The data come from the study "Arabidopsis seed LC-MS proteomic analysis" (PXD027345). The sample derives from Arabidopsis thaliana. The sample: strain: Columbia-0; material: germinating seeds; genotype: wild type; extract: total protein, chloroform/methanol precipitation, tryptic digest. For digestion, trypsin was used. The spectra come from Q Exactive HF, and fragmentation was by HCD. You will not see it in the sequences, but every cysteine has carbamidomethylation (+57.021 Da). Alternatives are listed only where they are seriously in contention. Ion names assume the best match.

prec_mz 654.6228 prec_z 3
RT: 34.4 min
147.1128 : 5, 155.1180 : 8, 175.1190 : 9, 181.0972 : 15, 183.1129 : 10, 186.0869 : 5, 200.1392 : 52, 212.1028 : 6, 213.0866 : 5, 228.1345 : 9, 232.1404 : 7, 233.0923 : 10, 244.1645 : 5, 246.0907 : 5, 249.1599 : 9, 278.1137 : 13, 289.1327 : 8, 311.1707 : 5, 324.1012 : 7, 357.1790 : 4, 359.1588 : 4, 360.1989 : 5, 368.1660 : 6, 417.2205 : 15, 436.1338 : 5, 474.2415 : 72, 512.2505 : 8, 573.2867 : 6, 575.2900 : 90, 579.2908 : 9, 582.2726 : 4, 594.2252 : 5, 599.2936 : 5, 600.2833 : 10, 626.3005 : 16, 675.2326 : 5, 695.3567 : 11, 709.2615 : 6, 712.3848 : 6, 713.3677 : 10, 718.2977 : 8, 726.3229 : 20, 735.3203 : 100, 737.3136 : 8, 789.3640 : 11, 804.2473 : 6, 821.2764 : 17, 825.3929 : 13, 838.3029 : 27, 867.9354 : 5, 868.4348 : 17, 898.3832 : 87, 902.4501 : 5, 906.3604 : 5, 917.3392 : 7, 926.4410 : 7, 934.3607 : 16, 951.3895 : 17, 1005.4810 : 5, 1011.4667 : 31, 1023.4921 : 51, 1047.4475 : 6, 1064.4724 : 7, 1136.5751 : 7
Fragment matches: {"y1": 175.1190, "y2": 232.1404, "y3": 360.1989, "y4": 417.2205, "y5": 474.2415, "y6": 575.2900, "y7": 735.3203, "y7²⁺": 368.1660, "y8": 898.3832, "y9": 1011.4667, "b2": 278.1137, "b6": 709.2615, "b7": 838.3029, "b8": 951.3895, "b9": 1064.4724, "y7-NH3": 718.2977, "y7-H2O²⁺": 359.1588, "b7-NH3": 821.2764, "b8-NH3": 934.3607, "b9-NH3": 1047.4475, "internal-AN": 186.0869, "internal-NM": 246.0907, "internal-YC": 324.1012, "internal-NEI": 357.1790}
Candidate sequences:
* YNMN(+0.98)ANEILYCTGGQGR (low, 50%)
* YNMNAN(+0.98)EILYCTGGQGR (low, 45%)
The peaks do not settle the modification site.